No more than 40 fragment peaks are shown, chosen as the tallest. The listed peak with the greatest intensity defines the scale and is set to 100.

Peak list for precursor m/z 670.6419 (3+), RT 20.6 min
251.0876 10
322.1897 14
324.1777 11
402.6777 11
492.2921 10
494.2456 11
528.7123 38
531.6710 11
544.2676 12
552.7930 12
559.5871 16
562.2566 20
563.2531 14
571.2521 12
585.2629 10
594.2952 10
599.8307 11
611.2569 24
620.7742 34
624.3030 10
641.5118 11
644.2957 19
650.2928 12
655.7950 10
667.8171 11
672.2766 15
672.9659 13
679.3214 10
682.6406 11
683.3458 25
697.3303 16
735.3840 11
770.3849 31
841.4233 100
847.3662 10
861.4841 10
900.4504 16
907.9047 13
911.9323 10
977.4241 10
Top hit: EHAMAAIC(+57.02)N(+0.98)GIAYDGLFR, probability 0.75; or none of these, probability 0.25
Observed mass: 2008.904 Da
Ion assignments:
y2	322.1897
y4	492.2921
y6	770.3849
y7	841.4233
b6	611.2569
b10^2+	528.7123
b11^2+	585.2629
b12^2+	620.7742

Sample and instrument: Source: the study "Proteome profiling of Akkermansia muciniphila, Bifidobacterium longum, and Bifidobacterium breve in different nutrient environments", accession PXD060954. Species sampled: Akkermansia muciniphila ATCC BAA-835. Sample details: strain: ATCC BAA-835; treatment: monoculture; medium: BHI base medium; material: cell pellet; time: 24 h. The proteins had been digested by trypsin. The spectra were recorded on timsTOF Pro.